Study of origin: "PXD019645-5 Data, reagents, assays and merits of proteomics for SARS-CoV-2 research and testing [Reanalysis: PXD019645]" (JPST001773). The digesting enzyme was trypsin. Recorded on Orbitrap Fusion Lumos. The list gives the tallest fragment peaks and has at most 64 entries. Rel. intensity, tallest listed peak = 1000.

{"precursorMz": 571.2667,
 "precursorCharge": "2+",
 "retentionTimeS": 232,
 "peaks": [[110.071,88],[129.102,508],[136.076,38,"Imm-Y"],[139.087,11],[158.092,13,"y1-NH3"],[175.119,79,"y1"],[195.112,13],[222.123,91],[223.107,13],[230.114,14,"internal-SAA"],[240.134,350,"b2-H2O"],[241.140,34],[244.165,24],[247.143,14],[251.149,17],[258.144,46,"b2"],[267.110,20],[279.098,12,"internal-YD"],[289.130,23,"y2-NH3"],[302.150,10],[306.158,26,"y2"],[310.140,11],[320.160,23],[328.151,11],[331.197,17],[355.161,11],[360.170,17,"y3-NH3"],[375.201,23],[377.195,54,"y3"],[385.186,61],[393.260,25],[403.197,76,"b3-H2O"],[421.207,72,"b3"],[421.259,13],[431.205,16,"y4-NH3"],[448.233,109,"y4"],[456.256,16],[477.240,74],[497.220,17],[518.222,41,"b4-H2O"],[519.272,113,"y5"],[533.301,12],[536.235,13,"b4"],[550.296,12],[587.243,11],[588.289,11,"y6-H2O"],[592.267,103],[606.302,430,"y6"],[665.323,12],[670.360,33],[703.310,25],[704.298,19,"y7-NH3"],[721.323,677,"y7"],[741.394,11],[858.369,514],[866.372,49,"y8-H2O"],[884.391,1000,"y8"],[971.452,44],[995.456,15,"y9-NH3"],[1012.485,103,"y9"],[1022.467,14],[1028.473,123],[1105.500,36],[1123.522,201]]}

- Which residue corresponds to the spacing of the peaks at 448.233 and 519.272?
  The residue mass of alanine (A) is 71.037, which matches the gap of 71.039.

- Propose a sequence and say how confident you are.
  {"EKYDSAAAMR": "firm"}

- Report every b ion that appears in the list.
  b2, b3 and b4.